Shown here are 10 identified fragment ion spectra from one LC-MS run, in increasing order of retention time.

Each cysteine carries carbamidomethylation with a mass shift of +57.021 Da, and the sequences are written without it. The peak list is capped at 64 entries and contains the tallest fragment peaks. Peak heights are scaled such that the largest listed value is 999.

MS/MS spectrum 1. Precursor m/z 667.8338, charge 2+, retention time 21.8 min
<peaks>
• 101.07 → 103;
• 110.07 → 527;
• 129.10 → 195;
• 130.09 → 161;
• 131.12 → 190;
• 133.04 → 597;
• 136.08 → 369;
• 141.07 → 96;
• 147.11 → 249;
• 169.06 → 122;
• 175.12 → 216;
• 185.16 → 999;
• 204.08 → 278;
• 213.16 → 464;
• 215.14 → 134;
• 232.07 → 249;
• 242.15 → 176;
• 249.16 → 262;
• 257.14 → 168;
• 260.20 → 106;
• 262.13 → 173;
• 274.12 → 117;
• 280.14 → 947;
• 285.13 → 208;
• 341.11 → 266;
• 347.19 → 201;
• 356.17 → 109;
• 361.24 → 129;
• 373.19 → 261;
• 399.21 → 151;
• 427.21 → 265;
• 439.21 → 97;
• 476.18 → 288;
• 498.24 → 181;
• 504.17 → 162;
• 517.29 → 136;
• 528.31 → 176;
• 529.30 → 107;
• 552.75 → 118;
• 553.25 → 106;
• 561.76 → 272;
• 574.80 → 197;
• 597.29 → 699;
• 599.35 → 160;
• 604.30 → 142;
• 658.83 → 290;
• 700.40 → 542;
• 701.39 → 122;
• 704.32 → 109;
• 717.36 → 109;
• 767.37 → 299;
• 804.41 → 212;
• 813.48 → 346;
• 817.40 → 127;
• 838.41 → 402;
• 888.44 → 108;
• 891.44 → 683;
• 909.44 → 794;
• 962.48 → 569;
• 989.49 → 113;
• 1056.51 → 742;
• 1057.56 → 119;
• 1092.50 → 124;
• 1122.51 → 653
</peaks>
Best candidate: VLCASSQELAEK, very strong
Identified fragments: y1 (147.11); y3 (347.19); y7 (804.41); y8 (891.44); y9 (962.48); y10 (1122.51); y10^2 (561.76); b2 (213.16); b3 (373.19); y1-H2O (129.10); y1-NH3 (130.09); y10-H2O^2 (552.75); y10-NH3^2 (553.25); a2 (185.16); prec-H2O^2 (658.83); imm. Q (101.07); imm. C(cam) (133.04)
Likely co-fragmented peptide: AAHFAAYAEAASR/2 at m/z 668.33, with y1 (175.12); b3 (280.14); b4 (427.21); y7 (767.37); y8 (838.41); y9 (909.44); y10 (1056.51)

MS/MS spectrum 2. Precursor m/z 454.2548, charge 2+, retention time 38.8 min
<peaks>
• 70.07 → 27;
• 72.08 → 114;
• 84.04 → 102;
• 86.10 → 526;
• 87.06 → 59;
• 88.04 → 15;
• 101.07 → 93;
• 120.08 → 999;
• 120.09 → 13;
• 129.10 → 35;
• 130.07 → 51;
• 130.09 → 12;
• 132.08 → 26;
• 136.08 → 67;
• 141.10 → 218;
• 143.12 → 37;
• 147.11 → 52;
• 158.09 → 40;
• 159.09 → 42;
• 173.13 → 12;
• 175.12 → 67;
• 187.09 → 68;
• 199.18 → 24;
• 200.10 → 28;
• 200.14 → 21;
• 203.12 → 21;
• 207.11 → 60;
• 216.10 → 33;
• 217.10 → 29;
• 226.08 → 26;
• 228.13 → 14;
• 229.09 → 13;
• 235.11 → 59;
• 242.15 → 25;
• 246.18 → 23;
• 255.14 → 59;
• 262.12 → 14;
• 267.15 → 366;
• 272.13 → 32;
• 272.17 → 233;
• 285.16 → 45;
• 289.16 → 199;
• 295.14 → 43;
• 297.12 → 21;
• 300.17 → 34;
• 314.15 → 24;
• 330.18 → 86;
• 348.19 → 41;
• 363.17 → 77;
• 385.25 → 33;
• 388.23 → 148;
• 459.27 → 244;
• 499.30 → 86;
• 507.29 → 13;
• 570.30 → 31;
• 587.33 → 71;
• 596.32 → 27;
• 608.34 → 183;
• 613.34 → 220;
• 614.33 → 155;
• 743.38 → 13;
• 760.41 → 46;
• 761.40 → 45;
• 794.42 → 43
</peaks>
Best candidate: LWTNFVK, very strong
Identified fragments: y1 (147.11); y2 (246.18); y4 (507.29); y5 (608.34); y6 (794.42); b2 (300.17); b6 (761.40); y1-H2O (129.10); y1-NH3 (130.09); b6-H2O (743.38); a2 (272.17); internal TN (216.10); internal NF (262.12); internal TNF (363.17); imm. V (72.08); imm. L/I (86.10); imm. N (87.06); imm. F (120.08); imm. W (159.09)

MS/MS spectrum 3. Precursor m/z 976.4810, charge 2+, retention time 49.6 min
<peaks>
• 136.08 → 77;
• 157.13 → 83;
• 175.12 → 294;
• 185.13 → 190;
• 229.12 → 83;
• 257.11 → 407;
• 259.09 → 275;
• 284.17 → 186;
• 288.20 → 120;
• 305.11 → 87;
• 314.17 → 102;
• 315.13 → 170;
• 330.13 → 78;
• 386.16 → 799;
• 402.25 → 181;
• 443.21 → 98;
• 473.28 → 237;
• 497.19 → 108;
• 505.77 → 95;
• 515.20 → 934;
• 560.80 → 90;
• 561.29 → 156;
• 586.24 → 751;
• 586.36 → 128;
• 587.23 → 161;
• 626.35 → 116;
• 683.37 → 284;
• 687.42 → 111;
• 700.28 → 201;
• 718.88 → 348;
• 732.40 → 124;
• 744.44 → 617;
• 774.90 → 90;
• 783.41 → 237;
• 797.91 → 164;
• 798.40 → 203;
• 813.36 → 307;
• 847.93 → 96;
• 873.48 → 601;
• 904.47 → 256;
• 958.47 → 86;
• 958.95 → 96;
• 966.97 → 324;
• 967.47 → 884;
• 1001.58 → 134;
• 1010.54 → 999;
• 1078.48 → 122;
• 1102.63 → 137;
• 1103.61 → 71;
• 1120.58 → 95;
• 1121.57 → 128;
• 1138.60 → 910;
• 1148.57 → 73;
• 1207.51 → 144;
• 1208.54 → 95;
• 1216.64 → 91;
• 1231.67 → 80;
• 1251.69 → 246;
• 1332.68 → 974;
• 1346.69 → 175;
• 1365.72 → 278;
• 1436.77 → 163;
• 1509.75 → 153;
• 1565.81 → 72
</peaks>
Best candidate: LAEEYDETTLQYLVHK, strong
Identified fragments: y2 (284.17); y8 (1001.58); y9 (1102.63); y10 (1231.67); y11 (1346.69); y12 (1509.75); b2 (185.13); b3 (314.17); b4 (443.21); a2 (157.13); prec-H2O^2 (967.47); imm. Y (136.08)

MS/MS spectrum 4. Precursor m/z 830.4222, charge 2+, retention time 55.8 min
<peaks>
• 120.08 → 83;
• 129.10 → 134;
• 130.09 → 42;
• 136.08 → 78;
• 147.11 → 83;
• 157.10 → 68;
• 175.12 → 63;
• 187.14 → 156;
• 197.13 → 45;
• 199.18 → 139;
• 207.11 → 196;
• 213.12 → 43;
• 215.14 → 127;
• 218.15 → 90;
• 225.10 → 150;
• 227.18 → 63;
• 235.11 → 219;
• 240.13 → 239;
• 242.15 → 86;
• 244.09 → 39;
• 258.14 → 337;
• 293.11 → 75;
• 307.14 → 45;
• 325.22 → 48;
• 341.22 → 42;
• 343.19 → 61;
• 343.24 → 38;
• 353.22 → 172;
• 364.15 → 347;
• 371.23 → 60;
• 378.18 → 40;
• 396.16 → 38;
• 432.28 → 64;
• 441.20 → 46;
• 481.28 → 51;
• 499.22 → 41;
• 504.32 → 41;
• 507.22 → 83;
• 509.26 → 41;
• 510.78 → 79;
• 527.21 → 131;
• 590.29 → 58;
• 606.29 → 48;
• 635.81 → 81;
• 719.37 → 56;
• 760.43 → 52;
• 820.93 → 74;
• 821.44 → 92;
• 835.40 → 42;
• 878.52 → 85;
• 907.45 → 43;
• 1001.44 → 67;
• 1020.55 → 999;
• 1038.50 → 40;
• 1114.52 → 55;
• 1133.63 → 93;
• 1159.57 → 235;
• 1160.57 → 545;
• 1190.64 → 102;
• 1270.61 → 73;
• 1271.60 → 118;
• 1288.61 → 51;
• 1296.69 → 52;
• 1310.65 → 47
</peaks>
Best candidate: SFEYLPYSQASVIR, strong
Identified fragments: y1 (175.12); y7 (760.43); y9 (1020.55); y9^2 (510.78); y10 (1133.63); y11 (1296.69); b2 (235.11); b3 (364.15); b4 (527.21); a2 (207.11); a4 (499.22); internal ASV-H2O (240.13); internal ASV (258.14); internal ASVI (371.23); imm. F (120.08); imm. Y (136.08)
Likely co-fragmented peptide: HSGNITFDEIITIAK/2 at m/z 829.94, with y1 (147.11); y2 (218.15); b2 (225.10); b4 (396.16); y4 (432.28); b9 (1001.44); b10 (1114.52)

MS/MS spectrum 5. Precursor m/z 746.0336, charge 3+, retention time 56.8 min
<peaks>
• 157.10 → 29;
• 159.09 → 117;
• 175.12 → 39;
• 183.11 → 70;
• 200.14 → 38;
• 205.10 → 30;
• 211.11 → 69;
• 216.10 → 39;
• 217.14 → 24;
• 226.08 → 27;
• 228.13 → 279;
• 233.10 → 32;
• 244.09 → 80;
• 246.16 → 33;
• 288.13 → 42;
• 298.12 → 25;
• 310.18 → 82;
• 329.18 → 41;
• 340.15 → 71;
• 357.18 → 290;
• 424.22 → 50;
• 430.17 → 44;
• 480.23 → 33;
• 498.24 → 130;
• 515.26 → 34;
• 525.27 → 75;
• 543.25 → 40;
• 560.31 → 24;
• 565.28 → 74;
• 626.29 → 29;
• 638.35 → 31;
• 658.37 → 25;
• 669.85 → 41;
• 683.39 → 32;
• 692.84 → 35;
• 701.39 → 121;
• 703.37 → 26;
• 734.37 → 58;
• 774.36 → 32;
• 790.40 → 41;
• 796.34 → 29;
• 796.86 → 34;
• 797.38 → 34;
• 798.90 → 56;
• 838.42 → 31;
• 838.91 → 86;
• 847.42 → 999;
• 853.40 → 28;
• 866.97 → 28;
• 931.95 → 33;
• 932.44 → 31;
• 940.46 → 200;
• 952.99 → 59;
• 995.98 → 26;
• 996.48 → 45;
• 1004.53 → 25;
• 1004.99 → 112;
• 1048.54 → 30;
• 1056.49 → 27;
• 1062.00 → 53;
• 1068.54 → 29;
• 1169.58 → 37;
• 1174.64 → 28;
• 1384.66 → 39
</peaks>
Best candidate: LNEWPEENRPFWLTNYK, very strong
Identified fragments: y2 (310.18); y3 (424.22); y4 (525.27); y5 (638.35); y10^2 (669.85); y11^2 (734.37); y12^2 (798.90); y13^2 (847.42); y14^2 (940.46); y15^2 (1004.99); y16^2 (1062.00); b2 (228.13); b3 (357.18); b4 (543.25); y13-H2O^2 (838.42); y13-NH3^2 (838.91); y14-NH3^2 (931.95); y15-H2O^2 (995.98); b2-NH3 (211.11); b3-NH3 (340.15); a2 (200.14); a3 (329.18); a4 (515.26); internal TN (216.10); internal NE-H2O (226.08); internal NE (244.09); internal NEW (430.17); internal PEENR (626.29); imm. W (159.09); y15-H2O^2 M+1 (996.48)

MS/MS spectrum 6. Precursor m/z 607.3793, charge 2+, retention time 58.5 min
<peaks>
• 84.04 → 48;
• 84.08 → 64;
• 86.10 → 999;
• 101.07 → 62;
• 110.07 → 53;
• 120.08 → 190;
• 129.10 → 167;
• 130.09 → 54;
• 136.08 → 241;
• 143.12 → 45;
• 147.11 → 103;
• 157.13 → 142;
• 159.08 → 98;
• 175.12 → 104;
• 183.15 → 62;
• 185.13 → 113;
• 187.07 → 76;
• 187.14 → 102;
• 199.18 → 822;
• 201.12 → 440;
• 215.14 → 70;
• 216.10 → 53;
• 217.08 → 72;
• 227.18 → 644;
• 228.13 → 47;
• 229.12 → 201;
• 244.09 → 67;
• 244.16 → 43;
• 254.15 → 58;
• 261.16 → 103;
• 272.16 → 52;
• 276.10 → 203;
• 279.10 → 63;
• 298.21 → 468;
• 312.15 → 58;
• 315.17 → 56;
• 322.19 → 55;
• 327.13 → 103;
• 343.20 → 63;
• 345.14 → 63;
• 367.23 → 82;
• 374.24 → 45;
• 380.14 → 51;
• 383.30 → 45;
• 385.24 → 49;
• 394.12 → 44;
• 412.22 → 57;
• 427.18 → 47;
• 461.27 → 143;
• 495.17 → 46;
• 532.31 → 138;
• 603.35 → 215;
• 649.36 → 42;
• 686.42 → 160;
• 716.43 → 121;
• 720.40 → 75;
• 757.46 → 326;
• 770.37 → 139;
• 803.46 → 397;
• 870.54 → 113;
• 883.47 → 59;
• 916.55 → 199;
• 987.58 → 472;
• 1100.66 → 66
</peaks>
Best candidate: ILALSLAASLNK, very strong
Identified fragments: y1 (147.11); y2 (261.16); y3 (374.24); y4 (461.27); y5 (532.31); y6 (603.35); y7 (716.43); y8 (803.46); y9 (916.55); y10 (987.58); b2 (227.18); b3 (298.21); y1-H2O (129.10); y1-NH3 (130.09); a2 (199.18); internal LA-CO (157.13); internal AS (159.08); internal LA (185.13); internal LS (201.12); internal LN (228.13); internal ALS-H2O (254.15); internal ALS (272.16); internal SLN (315.17); internal SLAA (343.20); internal LALS (385.24); imm. K-NH3 (84.08); imm. L/I (86.10)

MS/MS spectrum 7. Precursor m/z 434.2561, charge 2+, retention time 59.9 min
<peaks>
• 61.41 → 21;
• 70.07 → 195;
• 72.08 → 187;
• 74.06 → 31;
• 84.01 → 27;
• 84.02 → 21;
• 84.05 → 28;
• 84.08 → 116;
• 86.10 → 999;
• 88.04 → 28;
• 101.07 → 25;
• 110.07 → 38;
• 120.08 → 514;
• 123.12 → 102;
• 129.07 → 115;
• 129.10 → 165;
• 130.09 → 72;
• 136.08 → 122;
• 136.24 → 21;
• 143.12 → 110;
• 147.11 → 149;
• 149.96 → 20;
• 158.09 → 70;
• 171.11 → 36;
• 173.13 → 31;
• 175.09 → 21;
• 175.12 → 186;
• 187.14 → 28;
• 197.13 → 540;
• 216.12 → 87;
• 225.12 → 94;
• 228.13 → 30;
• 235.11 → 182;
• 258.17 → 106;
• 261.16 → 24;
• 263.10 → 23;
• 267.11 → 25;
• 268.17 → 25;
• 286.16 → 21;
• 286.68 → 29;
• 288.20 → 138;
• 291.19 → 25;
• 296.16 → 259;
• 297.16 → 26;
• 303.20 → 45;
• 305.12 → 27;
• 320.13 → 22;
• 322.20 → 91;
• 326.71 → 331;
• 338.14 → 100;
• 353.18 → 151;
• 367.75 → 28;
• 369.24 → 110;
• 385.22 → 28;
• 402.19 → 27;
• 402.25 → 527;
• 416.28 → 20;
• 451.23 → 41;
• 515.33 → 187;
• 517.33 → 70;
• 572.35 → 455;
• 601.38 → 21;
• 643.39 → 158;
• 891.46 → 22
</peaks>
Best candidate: [Gln->pyro-Glu]-QIAGLNLR, very strong
Identified fragments: y1 (175.12); y2 (288.20); y3 (402.25); y4 (515.33); y4^2 (258.17); y5 (572.35); y5^2 (286.68); y6 (643.39); y6^2 (322.20); b2 (225.12); b3 (296.16); b4 (353.18); y1-NH3 (158.09); y3-NH3 (385.22); a1 (84.05); a2 (197.13); a3 (268.17); internal AG (129.07); internal GL-CO (143.12); internal GL (171.11); internal LN (228.13); imm. L/I (86.10); imm. Q (101.07)

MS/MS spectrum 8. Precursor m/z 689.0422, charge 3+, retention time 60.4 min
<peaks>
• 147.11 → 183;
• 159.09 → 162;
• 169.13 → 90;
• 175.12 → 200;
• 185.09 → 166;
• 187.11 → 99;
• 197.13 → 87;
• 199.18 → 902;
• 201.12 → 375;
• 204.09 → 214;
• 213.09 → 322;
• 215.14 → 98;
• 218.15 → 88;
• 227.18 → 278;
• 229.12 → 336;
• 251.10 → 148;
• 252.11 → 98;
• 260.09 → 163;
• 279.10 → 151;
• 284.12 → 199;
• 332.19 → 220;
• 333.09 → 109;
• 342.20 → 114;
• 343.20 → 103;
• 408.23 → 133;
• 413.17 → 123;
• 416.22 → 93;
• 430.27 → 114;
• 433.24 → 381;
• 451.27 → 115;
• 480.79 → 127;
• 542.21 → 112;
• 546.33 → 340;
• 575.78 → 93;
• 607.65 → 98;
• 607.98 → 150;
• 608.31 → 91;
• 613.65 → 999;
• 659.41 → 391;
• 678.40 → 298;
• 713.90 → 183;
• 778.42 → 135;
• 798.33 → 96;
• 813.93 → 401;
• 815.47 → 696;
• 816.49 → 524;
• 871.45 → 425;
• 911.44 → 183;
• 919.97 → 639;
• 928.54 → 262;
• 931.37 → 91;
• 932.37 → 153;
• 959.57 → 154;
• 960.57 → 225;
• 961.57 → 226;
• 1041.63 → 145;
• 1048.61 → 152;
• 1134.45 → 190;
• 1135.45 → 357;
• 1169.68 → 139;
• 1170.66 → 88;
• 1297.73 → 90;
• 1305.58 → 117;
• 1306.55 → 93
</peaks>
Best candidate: LIPDAEEQQLIHNLYIR, very strong
Identified fragments: y1 (175.12); y3 (451.27); y5 (678.40); y6^2 (408.23); y7 (928.54); y8 (1041.63); y9 (1169.68); y10 (1297.73); y11^2 (713.90); y12^2 (778.42); y13^2 (813.93); y14^2 (871.45); y15^2 (919.97); y15^3 (613.65); b2 (227.18); a2 (199.18); internal PDA (284.12); internal PDAE (413.17); internal PDAEE (542.21)

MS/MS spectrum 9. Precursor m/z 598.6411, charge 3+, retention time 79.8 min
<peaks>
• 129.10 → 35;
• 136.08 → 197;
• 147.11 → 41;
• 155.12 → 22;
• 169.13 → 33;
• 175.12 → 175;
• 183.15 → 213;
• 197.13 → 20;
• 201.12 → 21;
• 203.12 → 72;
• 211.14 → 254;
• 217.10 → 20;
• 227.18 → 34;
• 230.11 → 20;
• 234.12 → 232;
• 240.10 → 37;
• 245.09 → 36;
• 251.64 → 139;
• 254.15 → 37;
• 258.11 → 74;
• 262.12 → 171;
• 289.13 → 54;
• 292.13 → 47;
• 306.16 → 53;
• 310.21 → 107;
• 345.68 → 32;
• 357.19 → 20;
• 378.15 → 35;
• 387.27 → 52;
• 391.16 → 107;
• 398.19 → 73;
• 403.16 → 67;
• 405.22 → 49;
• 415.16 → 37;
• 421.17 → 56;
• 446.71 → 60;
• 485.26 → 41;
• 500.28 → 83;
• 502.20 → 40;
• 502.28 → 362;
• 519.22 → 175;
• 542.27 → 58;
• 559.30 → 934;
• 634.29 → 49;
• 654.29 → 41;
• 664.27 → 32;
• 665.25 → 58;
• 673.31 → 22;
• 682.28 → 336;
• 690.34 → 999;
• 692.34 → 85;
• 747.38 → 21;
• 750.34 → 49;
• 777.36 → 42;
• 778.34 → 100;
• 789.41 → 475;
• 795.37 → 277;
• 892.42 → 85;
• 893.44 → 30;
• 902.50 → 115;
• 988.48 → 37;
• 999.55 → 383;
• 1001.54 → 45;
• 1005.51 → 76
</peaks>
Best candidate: NFEQYLPLVMGPVMR, very strong
Identified fragments: y1 (175.12); y2 (306.16); y4 (502.28); y4^2 (251.64); y5 (559.30); y6 (690.34); y6^2 (345.68); y7 (789.41); y8 (902.50); y9 (999.55); y9^2 (500.28); b2 (262.12); b3 (391.16); b4 (519.22); b5 (682.28); b6 (795.37); b7 (892.42); b8 (1005.51); y2-NH3 (289.13); y4-NH3 (485.26); y5-NH3 (542.27); y6-NH3 (673.31); b2-NH3 (245.09); b4-NH3 (502.20); b5-H2O (664.27); b5-NH3 (665.25); b6-H2O (777.36); b6-NH3 (778.34); b8-NH3 (988.48); a2 (234.12); a5 (654.29); internal PV-CO (169.13); internal LP-CO (183.15); internal PV (197.13); internal LP (211.14); internal EQ-CO (230.11); internal EQ-H2O (240.10); internal GPV (254.15); internal EQ (258.11); internal QY (292.13); internal PLV (310.21); internal EQY-H2O (403.16); internal EQY (421.17); imm. Y (136.08)

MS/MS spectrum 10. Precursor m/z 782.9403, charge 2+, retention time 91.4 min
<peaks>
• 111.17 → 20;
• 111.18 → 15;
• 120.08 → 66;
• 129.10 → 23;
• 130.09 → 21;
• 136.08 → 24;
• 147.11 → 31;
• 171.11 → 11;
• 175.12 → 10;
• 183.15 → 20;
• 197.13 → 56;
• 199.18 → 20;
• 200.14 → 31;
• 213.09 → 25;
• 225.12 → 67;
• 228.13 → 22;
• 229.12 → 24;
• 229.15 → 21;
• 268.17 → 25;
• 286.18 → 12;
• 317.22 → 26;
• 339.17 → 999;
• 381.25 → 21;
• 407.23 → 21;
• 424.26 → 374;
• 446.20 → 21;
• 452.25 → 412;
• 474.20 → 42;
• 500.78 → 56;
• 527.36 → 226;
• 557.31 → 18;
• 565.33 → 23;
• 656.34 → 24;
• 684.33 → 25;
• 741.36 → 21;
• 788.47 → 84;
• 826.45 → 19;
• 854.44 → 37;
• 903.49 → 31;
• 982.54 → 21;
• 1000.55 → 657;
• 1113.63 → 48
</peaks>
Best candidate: [Gln->pyro-Glu]-QINLLPDGGFPLGLK, very strong
Identified fragments: y1 (147.11); y3 (317.22); y5 (527.36); y8 (788.47); y9 (903.49); y10 (1000.55); y10^2 (500.78); y11 (1113.63); y11^2 (557.31); b2 (225.12); b3 (339.17); b4 (452.25); b5 (565.33); y1-H2O (129.10); y1-NH3 (130.09); y10-H2O (982.54); a2 (197.13); a4 (424.26); internal LG (171.11); internal IN-CO (200.14); internal PD (213.09); internal IN (228.13); internal PLG (268.17); internal PLGL (381.25); internal PDGGF (474.20); imm. F (120.08)

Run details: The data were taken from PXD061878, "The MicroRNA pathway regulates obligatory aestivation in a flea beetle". Taxonomy: Psylliodes chrysocephalus. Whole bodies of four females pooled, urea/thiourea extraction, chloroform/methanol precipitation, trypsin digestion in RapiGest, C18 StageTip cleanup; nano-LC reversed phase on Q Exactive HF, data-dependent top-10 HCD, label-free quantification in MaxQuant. Experimental condition: material: whole body, adult females (pool of 4). The digestion used trypsin. The method of fragmentation was HCD.